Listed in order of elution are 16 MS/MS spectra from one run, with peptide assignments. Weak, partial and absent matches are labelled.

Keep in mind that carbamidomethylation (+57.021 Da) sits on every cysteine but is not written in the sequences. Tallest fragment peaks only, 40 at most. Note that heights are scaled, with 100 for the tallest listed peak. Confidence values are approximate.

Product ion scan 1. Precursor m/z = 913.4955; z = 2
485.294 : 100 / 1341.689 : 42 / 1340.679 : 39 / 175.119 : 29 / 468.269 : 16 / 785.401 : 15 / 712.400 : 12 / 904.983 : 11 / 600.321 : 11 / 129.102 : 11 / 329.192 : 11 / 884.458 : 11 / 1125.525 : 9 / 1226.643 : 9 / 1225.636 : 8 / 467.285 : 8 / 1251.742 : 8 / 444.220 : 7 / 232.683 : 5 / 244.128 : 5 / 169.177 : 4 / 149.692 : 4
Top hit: ASKDFHVVILDDPGRR selected as M+1
Probability: 0.90
PTMs: none; Organism: Pseudoramibacter alactolyticus; Observed mass: 1824.976 Da (M+1 peak); Stretches of unproven order: A1-D4, F5-V7, I9-D11, P13-R15
Assignments: 175.119 [y1]; 244.128 [KD internal]; 467.285 [y4-H2O]; 468.269 [y4-NH3]; 485.294 [y4]; 600.321 [y5]; 712.400 [y12^2+]; 785.401 [b7]; 884.458 [b8]; 1225.636 [b11]; 1226.643 [b11 M+1]; 1340.679 [b12]; 1341.689 [b12 M+1]

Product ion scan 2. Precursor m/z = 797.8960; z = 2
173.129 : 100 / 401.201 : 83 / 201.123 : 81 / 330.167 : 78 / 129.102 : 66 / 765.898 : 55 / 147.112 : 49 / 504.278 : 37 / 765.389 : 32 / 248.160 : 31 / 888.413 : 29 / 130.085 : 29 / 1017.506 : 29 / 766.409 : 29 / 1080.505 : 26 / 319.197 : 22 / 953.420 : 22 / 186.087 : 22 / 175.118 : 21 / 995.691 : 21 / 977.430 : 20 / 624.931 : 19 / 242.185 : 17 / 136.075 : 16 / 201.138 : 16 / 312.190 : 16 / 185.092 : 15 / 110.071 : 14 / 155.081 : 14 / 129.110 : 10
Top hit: SIEALKDM(+15.99)ADGQATK selected as M+1
Probability: 0.99
PTMs: oxidation on M8; Organism: Pseudoramibacter alactolyticus; Observed mass: 1593.777 Da (M+1 peak); Stretches of unproven order: S1-I2, K6-D10, G11-Q12
Assignments: 129.102 [y1-H2O]; 130.085 [y1-NH3]; 147.112 [y1]; 173.129 [a2]; 186.087 [GQ internal]; 201.123 [b2]; 242.185 [LK internal]; 248.160 [y2]; 319.197 [y3]; 330.167 [b3]; 401.201 [b4]; 504.278 [y5]; 765.389 [precursor-CH4SO^2+]; 1080.505 [y10]

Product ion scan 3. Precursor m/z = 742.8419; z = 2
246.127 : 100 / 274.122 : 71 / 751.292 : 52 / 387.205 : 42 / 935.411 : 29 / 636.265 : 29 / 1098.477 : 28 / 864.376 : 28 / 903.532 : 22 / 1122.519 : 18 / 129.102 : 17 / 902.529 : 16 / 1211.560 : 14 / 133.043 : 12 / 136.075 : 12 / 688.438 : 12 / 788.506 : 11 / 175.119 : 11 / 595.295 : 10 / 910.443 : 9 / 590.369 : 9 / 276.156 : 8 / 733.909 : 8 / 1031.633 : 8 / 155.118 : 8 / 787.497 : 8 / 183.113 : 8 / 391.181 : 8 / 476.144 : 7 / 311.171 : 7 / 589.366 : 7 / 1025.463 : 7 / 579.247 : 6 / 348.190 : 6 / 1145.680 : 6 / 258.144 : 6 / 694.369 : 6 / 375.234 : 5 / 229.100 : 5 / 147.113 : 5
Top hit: CLLYAIN(+0.98)GGMDEK
Probability: 0.99
PTMs: deamidation on N7; Organism: Pseudoramibacter alactolyticus; Observed mass: 1483.669 Da; Stretches of unproven order: C1-L2, G9-M10
Assignments: 129.102 [y1-H2O]; 133.043 [a1]; 136.075 [immonium Y]; 147.113 [y1]; 246.127 [a2]; 258.144 [y2-H2O]; 274.122 [b2]; 276.156 [y2]; 348.190 [LYA internal]; 387.205 [b3]; 391.181 [y3]; 579.247 [y5]; 636.265 [y6]; 751.292 [y7]; 864.376 [y8]; 935.411 [y9]; 1098.477 [y10]; 1211.560 [y11]

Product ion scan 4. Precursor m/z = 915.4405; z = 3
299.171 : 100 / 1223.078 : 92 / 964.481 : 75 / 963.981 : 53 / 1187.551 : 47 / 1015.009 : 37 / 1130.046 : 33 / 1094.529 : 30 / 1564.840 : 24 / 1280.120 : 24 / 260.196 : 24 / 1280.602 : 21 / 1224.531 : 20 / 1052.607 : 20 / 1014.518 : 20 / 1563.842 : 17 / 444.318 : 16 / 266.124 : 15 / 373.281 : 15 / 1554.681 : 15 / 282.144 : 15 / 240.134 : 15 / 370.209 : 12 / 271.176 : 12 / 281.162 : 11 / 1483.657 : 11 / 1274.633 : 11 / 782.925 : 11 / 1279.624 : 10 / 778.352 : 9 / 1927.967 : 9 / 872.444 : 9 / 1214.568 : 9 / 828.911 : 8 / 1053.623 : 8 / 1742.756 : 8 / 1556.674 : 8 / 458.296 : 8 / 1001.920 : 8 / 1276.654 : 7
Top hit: NAIADACTPSSPRQPSQEEMEALLK selected as M+1
Probability: 0.90
PTMs: only the fixed ones; Organism: Pseudoramibacter alactolyticus; Observed mass: 2743.300 Da (M+1 peak); Stretches of unproven order: N1-A2, P9-Q14, P15-E21, L24-K25
Assignments: 260.196 [y2]; 271.176 [a3]; 281.162 [b3-H2O]; 282.144 [b3-NH3]; 299.171 [b3]; 370.209 [b4]; 373.281 [y3]; 444.318 [y4]; 963.981 [y17^2+]; 964.481 [y17^2+ M+1]; 1014.518 [y18^2+]; 1094.529 [y19^2+]; 1130.046 [y20^2+]; 1187.551 [y21^2+]; 1214.568 [y22-NH3^2+]; 1223.078 [y22^2+]; 1274.633 [y11]; 1279.624 [y23^2+]; 1280.120 [y23^2+ M+1]

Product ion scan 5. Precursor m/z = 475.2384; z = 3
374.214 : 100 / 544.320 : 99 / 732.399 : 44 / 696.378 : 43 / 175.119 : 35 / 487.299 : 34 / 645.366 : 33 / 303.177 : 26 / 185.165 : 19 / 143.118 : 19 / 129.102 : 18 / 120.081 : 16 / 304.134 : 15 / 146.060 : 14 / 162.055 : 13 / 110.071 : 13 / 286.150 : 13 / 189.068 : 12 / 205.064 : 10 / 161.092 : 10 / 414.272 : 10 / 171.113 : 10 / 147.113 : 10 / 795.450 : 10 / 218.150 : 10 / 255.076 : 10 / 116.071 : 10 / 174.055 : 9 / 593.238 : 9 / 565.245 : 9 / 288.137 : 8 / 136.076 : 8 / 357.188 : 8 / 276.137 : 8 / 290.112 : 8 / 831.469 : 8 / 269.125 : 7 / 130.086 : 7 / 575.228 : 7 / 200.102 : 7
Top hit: AW(+31.99)M(+15.99)GVVSTGLAQR
Probability: 0.90
PTMs: dioxidation on W2 and oxidation on M3; Organism: Pseudoramibacter alactolyticus; Observed mass: 1422.693 Da; Stretches of unproven order: A1-W2, M3-V5
Assignments: 143.118 [GL-CO internal]; 171.113 [GL internal]; 175.119 [y1]; 200.102 [AQ internal]; 205.064 [M(+15.99)G internal]; 286.150 [y2-NH3]; 290.112 [b2]; 303.177 [y2]; 304.134 [M(+15.99)GV internal]; 357.188 [y3-NH3]; 374.214 [y3]; 487.299 [y4]; 544.320 [y5]; 565.245 [a5]; 575.228 [b5-H2O]; 593.238 [b5]; 645.366 [y6]; 732.399 [y7]; 831.469 [y8]

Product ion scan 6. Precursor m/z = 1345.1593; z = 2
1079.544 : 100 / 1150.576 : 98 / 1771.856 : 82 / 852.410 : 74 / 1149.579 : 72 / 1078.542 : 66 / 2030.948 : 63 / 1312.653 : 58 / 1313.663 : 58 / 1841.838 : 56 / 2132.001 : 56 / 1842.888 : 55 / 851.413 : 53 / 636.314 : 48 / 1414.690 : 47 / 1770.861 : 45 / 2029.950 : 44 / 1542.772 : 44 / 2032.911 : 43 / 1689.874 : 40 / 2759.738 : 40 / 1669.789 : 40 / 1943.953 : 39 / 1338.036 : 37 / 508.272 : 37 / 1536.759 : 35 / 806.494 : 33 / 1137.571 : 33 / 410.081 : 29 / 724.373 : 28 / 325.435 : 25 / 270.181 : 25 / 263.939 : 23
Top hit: VVAESATSTATQ(+0.98)QTYAGGISQQFWR selected as M+1
Probability: 0.45
Next best: VVAESATSTATQQ(+0.98)TYAGGISQQFWR selected as M+1 (0.25); VVAESATSTATQQTYAGGISQQFWR selected as M+2 (0.20)
Deamidation and a 13C precursor both add about 1 Da.
Organism: Pseudoramibacter alactolyticus; Observed mass: 2688.304 Da (M+1 peak)
Assignments for the leading candidate: 270.181 [b3]; 508.272 [y3]; 636.314 [y4]; 851.413 [y6]; 852.410 [y6 M+1]; 1078.542 [y9]; 1079.544 [y9 M+1]; 1149.579 [y10]; 1150.576 [y10 M+1]; 1312.653 [y11]; 1313.663 [y11 M+1]; 1771.856 [y15]; 1842.888 [y16]; 1943.953 [y17]; 2030.948 [y18]; 2132.001 [y19]

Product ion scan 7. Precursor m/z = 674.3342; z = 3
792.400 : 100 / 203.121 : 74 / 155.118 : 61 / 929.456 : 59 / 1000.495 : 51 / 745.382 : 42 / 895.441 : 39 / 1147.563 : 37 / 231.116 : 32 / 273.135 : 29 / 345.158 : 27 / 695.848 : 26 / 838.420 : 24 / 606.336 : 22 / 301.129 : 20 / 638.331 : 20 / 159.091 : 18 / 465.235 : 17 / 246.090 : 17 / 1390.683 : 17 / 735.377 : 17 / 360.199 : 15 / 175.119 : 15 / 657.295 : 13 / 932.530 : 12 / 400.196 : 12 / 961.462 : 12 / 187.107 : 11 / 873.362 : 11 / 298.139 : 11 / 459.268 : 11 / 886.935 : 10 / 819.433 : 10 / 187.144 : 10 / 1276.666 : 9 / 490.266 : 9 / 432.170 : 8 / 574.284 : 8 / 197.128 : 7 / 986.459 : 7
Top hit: VMNWVDKFAHGEFVGQR selected as M+1
Probability: 0.99
PTMs: none; Organism: Pseudoramibacter alactolyticus; Observed mass: 2019.981 Da (M+1 peak); Stretches of unproven order: V1-M2, G15-Q16
Assignments: 159.091 [immonium W]; 175.119 [y1]; 203.121 [a2]; 231.116 [b2]; 246.090 [MN internal]; 273.135 [NW-CO internal]; 301.129 [NW internal]; 345.158 [b3]; 360.199 [y3]; 400.196 [NWV internal]; 432.170 [MNW internal]; 459.268 [y4]; 465.235 [y8^2+]; 490.266 [VDKF internal]; 574.284 [y10^2+]; 606.336 [y5]; 638.331 [y11^2+]; 695.848 [y12^2+]; 735.377 [y6]; 745.382 [y13^2+]; 792.400 [y7]; 838.420 [y14^2+]; 886.935 [y15-NH3^2+]; 895.441 [y15^2+]; 929.456 [y8]; 1000.495 [y9]; 1147.563 [y10]; 1390.683 [y12]

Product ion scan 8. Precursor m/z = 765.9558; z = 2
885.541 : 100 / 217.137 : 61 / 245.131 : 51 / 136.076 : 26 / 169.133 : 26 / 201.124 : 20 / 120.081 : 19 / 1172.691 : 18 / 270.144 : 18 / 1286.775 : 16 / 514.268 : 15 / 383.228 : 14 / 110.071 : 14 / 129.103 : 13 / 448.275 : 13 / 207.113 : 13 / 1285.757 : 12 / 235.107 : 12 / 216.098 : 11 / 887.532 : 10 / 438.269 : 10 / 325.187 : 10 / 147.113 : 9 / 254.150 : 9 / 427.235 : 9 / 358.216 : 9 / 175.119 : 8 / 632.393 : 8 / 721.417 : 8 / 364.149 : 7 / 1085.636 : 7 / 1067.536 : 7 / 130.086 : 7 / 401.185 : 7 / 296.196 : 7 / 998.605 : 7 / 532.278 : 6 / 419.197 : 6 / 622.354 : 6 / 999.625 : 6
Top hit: IMLSSLPGVAITTVK selected as M+1
Probability: 0.99
PTMs: none; Organism: Pseudoramibacter alactolyticus; Observed mass: 1529.897 Da (M+1 peak); Stretches of unproven order: I1-M2, P7-V9, A10-I11, T12-V14
Assignments: 129.103 [y1-H2O]; 130.086 [y1-NH3]; 147.113 [y1]; 201.124 [LS internal]; 217.137 [a2]; 245.131 [b2]; 254.150 [PGV internal]; 325.187 [PGVA internal]; 358.216 [b3]; 419.197 [MLSS internal]; 427.235 [b4-H2O]; 438.269 [PGVAI internal]; 448.275 [y4]; 514.268 [b5-H2O]; 532.278 [b5]; 632.393 [y6]; 885.541 [y9]; 998.605 [y10]; 1085.636 [y11]; 1172.691 [y12]; 1285.757 [y13]

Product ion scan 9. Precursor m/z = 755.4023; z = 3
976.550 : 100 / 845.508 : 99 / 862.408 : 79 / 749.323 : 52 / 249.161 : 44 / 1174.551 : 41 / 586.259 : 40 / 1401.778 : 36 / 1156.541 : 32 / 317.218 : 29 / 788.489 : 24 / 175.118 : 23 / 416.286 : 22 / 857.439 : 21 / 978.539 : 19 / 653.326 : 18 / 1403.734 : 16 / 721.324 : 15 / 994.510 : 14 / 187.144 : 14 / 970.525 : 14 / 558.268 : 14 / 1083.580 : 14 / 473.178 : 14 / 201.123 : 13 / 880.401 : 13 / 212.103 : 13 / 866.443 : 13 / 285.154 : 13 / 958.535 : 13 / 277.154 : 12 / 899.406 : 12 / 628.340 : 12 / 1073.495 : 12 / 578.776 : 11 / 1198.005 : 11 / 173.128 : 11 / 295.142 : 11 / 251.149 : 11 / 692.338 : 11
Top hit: IYGYDHIPNTIMGGTTLVGLK selected as M+1
Probability: 0.99
PTMs: none; Organism: Pseudoramibacter alactolyticus; Observed mass: 2263.185 Da (M+1 peak); Stretches of unproven order: I1-Y2, G3-H6, P8-N9, G14-L17, G19-K21
Assignments: 212.103 [PN internal]; 249.161 [a2]; 251.149 [HI internal]; 277.154 [b2]; 317.218 [y3]; 416.286 [y4]; 473.178 [GYDH internal]; 578.776 [b10-H2O^2+]; 721.324 [a6]; 749.323 [b6]; 788.489 [y8]; 845.508 [y9]; 862.408 [b7]; 958.535 [y10-H2O]; 976.550 [y10]; 1073.495 [b9]; 1156.541 [b10-H2O]; 1174.551 [b10]; 1401.778 [y14]

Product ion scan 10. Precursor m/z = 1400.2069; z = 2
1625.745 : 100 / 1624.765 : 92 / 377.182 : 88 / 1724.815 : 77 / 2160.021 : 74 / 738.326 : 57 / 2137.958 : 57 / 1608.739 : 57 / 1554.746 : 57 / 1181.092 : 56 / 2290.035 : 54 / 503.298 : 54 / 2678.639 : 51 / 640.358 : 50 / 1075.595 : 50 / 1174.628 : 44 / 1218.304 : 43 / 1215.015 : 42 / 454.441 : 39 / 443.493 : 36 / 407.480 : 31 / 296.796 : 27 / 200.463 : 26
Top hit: ASFALTAGDKLVAAYEYCNLHGLWK selected as M+1
Probability: 0.45
Next best: ASFALTAGDKLVAAYEYCN(+0.98)LHGLWK (0.10)
Deamidation and a 13C precursor both add about 1 Da.
Observed mass: 2798.399 Da (M+1 peak)
Assignments for the leading candidate: 377.182 [b4]; 503.298 [y4]; 640.358 [y5]; 1624.765 [y13]

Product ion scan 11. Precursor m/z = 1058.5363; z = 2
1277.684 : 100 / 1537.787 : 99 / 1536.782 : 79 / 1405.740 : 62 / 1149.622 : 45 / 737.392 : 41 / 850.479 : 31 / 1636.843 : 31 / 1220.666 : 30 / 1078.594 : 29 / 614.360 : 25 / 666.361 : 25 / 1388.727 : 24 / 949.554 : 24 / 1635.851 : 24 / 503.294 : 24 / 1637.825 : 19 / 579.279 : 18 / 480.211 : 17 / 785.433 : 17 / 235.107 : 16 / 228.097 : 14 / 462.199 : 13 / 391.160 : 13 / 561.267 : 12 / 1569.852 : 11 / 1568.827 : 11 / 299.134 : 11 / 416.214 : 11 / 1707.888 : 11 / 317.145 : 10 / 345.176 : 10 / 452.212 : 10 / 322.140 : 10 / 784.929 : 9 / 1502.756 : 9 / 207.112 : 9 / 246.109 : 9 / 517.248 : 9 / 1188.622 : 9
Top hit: YASSAVMQGAAEVIAYGTAVR selected as M+1
Probability: 0.99
PTMs: none; Organism: Pseudoramibacter alactolyticus; Observed mass: 2115.058 Da (M+1 peak); Stretches of unproven order: Y1-A2, S4-A5, G17-R21
Assignments: 207.112 [a2]; 228.097 [ASS-H2O internal]; 235.107 [b2]; 246.109 [ASS internal]; 317.145 [ASSA internal]; 322.140 [b3]; 345.176 [SSAV internal]; 391.160 [b4-H2O]; 452.212 [a5]; 462.199 [b5-H2O]; 480.211 [b5]; 503.294 [y5]; 561.267 [b6-H2O]; 579.279 [b6]; 666.361 [y6]; 737.392 [y7]; 850.479 [y8]; 949.554 [y9]; 1078.594 [y10]; 1149.622 [y11]; 1220.666 [y12]; 1277.684 [y13]; 1388.727 [y14-NH3]; 1405.740 [y14]; 1536.782 [y15]; 1537.787 [y15 M+1]; 1635.851 [y16]; 1636.843 [y16 M+1]

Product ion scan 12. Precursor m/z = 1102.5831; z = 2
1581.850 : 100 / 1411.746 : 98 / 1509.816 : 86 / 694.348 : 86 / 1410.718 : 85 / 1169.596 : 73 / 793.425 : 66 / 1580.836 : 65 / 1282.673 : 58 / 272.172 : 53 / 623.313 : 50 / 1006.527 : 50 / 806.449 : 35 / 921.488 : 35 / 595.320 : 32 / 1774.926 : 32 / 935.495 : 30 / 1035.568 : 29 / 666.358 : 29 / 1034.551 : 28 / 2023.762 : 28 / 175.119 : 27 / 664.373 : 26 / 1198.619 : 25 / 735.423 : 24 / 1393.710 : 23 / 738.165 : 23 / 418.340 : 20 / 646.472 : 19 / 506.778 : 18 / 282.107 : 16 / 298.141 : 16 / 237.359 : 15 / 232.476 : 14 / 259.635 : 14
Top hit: LSDIGHAVQLYAEAAGFSVVR selected as M+1
Probability: 0.99
PTMs: none; Organism: Pseudoramibacter alactolyticus; Observed mass: 2203.152 Da (M+1 peak); Stretches of unproven order: L1-I4, G5-H6, G16-V20
Assignments: 175.119 [y1]; 298.141 [b3-H2O]; 595.320 [a6]; 623.313 [b6]; 664.373 [y6]; 666.358 [a7]; 694.348 [b7]; 735.423 [y7]; 793.425 [b8]; 806.449 [y8]; 921.488 [b9]; 935.495 [y9]; 1006.527 [y10]; 1034.551 [b10]; 1169.596 [y11]; 1282.673 [y12]; 1393.710 [y13-NH3]; 1410.718 [y13]; 1509.816 [y14]; 1580.836 [y15]; 1581.850 [y15 M+1]; 1774.926 [y17]

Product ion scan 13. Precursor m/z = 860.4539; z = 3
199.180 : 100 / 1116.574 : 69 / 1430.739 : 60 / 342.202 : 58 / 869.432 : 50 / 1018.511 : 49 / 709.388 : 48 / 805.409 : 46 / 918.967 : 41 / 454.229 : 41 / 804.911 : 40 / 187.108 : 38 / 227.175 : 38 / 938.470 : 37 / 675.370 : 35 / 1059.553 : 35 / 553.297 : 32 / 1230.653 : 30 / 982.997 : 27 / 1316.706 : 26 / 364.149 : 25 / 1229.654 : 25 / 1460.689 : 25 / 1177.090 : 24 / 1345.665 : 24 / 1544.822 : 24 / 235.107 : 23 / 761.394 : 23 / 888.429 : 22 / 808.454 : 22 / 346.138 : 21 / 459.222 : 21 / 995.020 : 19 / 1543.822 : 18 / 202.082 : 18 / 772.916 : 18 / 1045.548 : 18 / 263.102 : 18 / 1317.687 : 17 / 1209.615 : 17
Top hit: LIDFTLSNMINSGINHVGVVGSYK selected as M+1
Probability: 0.99
PTMs: none; Organism: Pseudoramibacter alactolyticus; Observed mass: 2578.340 Da (M+1 peak); Stretches of unproven order: S7-M9, G13-I14, N15-H16, G18-V19, G21-K24
Assignments: 199.180 [a2]; 202.082 [SN internal]; 227.175 [b2]; 235.107 [DF-CO internal]; 263.102 [DF internal]; 342.202 [b3]; 346.138 [DFT-H2O internal]; 364.149 [DFT internal]; 454.229 [y4]; 553.297 [y5]; 709.388 [y7]; 808.454 [y8]; 938.470 [y18^2+]; 995.020 [y19^2+]; 1045.548 [y20^2+]; 1059.553 [y10]; 1229.654 [y12]; 1230.653 [y12 M+1]; 1316.706 [y13]; 1430.739 [y14]; 1543.822 [y15]; 1544.822 [y15 M+1]

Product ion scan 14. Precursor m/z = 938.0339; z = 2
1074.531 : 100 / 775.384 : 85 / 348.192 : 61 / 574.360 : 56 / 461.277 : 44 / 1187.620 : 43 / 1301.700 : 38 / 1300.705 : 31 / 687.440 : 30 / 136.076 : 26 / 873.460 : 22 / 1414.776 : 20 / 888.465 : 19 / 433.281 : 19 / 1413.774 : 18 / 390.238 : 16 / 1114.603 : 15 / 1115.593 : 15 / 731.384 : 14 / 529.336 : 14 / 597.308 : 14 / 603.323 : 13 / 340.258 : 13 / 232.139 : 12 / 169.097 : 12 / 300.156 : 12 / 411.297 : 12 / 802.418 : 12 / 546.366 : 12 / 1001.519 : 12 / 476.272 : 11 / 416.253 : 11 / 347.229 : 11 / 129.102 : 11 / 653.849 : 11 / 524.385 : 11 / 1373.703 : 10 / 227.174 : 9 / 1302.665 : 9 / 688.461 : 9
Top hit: IAYLLLIGELPSDESLK selected as M+1
Probability: 0.99
PTMs: none; Organism: Pseudoramibacter alactolyticus; Observed mass: 1874.053 Da (M+1 peak); Stretches of unproven order: I1-Y3, G8-E9, P11-D13, S15-K17
Assignments: 129.102 [y1-H2O]; 136.076 [immonium Y]; 227.174 [LL internal]; 300.156 [IGE internal]; 340.258 [LLL internal]; 347.229 [y3]; 348.192 [b3]; 390.238 [YLL internal]; 433.281 [a4]; 461.277 [b4]; 476.272 [y4]; 546.366 [a5]; 574.360 [b5]; 687.440 [b6]; 775.384 [y7]; 888.465 [y8]; 1074.531 [y10]; 1187.620 [y11]; 1300.705 [y12]; 1301.700 [y12 M+1]; 1413.774 [y13]; 1414.776 [y13 M+1]

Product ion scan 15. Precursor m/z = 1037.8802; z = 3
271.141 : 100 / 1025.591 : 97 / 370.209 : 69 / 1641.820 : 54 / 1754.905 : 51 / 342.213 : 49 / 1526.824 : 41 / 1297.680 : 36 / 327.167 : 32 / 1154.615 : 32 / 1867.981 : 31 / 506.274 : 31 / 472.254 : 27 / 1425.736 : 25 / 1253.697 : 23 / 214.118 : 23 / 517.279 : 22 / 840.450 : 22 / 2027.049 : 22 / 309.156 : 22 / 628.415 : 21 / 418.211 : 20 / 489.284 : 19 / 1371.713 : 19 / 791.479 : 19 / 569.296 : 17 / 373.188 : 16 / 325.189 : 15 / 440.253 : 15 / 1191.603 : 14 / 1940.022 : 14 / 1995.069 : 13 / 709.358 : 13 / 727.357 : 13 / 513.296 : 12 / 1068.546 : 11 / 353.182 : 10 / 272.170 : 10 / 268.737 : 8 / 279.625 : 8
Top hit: GVNVFPTQIESALLDTGDVEPHYQLIVR selected as M+1
Probability: 0.90
PTMs: none; Organism: Pseudoramibacter alactolyticus; Observed mass: 3110.619 Da (M+1 peak); Stretches of unproven order: G1-N3, P6-A12, G17-D18, P21-H22, Q24-R28
Assignments: 214.118 [VN internal]; 271.141 [b3]; 309.156 [PTQ-H2O internal]; 327.167 [PTQ internal]; 342.213 [a4]; 353.182 [b4-NH3]; 370.209 [b4]; 440.253 [PTQI internal]; 489.284 [a5]; 513.296 [y8^2+]; 517.279 [b5]; 569.296 [y9-NH3^2+]; 628.415 [y5]; 791.479 [y6]; 1025.591 [y8]; 1068.546 [b10-NH3]; 1154.615 [y9]; 1253.697 [y10]; 1297.680 [y23^2+]; 1425.736 [y12]; 1526.824 [y13]; 1641.820 [y14]; 1754.905 [y15]; 1867.981 [y16]

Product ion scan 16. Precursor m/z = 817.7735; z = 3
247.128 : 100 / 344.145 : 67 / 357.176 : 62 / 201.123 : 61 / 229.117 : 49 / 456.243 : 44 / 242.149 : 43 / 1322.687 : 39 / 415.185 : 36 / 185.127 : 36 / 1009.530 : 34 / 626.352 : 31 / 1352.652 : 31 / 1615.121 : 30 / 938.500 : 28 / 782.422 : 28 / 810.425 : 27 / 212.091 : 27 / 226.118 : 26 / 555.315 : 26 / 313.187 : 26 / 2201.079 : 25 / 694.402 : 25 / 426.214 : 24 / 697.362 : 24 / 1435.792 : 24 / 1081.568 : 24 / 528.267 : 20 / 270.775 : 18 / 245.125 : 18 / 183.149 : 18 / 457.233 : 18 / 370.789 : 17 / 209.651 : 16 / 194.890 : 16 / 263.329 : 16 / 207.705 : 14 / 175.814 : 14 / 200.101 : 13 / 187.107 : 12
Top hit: LQDVVAPQKEDVLQAIDDLLDL selected as M+1
Probability: 0.90
PTMs: none; Organism: Pseudoramibacter alactolyticus; Observed mass: 2450.299 Da (M+1 peak); Stretches of unproven order: L1-Q2, P7-V12, A15-L20, D21-L22
Assignments: 229.117 [y2-H2O]; 242.149 [b2]; 247.128 [y2]; 313.187 [LQA internal]; 344.145 [EDV internal]; 357.176 [b3]; 415.185 [AIDD internal]; 456.243 [b4]; 555.315 [b5]; 626.352 [b6]; 782.422 [b14^2+]; 1322.687 [b12]; 1435.792 [b13]

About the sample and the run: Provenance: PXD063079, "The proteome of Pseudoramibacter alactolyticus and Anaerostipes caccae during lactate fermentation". Organisms in this study: Anaerostipes caccae and Pseudoramibacter alactolyticus. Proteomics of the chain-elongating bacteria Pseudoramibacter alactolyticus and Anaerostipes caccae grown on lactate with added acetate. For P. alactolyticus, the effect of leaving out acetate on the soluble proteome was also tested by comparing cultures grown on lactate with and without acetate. Recorded for this sample: material: cells; time: mid-exponential phase. The digestion used trypsin. Instrument = Q Exactive; fragmentation = HCD.